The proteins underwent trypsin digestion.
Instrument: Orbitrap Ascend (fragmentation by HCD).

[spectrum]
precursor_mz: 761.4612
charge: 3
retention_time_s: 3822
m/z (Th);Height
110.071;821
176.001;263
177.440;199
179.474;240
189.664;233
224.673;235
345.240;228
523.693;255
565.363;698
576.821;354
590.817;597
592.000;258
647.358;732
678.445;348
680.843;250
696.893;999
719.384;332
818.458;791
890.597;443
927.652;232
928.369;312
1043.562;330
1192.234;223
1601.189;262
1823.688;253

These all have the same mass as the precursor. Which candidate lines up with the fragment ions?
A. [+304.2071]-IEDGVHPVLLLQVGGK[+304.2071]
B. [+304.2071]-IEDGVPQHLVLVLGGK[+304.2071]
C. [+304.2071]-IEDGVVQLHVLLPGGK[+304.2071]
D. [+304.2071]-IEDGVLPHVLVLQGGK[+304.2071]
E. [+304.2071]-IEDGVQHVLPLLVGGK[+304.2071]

[+304.2071]-IEDGVPQHLVLVLGGK[+304.2071], choice B. Matched ions (b and y): 3 for A, 9 for B, 3 for C, 3 for D and 5 for E.

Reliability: almost certain, 99%
Assigned peaks: b10(2+) 696.89, immonium H 110.07, b5 818.46, b9(2+) 647.36, y3 565.36, b8(2+) 590.82, y6 890.60, y4 678.45, b4 719.38, b7 1043.56